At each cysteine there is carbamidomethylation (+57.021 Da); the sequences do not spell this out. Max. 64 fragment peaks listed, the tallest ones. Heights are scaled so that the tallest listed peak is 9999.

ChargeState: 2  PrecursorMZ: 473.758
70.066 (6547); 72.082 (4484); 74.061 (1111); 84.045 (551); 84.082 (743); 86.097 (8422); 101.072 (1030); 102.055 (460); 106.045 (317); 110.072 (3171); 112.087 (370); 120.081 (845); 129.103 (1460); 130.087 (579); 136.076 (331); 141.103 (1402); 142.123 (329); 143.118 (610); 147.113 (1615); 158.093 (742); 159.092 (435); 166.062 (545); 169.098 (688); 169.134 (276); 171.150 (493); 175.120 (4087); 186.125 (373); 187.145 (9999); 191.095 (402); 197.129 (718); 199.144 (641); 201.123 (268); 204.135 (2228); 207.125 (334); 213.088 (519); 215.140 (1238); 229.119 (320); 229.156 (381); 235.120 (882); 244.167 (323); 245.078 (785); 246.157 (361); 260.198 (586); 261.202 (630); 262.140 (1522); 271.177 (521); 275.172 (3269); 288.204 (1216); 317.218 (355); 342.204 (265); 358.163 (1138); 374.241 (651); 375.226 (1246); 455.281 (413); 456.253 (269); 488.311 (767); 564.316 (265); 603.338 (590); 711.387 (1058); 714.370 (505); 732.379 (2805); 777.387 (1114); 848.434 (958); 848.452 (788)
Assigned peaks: 74.061 is a1, 84.045 is immonium E-H2O, 84.082 is immonium K-NH3, 86.097 is immonium L/I, 102.055 is immonium E, 129.103 is y1-H2O, 130.087 is y1-NH3, 147.113 is y1, 187.145 is a2, 197.129 is b2-H2O, 215.140 is b2, 262.140 is y2, 342.204 is internal DLL, 358.163 is internal IED, 375.226 is y3, 488.311 is y4, 603.338 is y5, 714.370 is y6-H2O, 732.379 is y6
Leading candidate: TIEDLLDK (confidence 99%)
Modified residues: none
Chemical formula: C41H71N9O16
Explained intensity: 43%
Bonds covered: 6 of 7
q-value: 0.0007
Species: Streptomyces rimosus
Neutral mass: 945.501 Da
Stretches of unproven order: T1-I2

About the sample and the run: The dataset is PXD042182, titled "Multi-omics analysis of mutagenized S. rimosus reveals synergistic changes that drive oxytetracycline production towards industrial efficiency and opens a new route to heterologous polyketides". The biological material was derived from Streptomyces rimosus subsp. rimosus. The sample: material: cells. Digested with trypsin. The instrument was Q Exactive HF. Charge deconvolution was applied to those fragments whose charge was readable.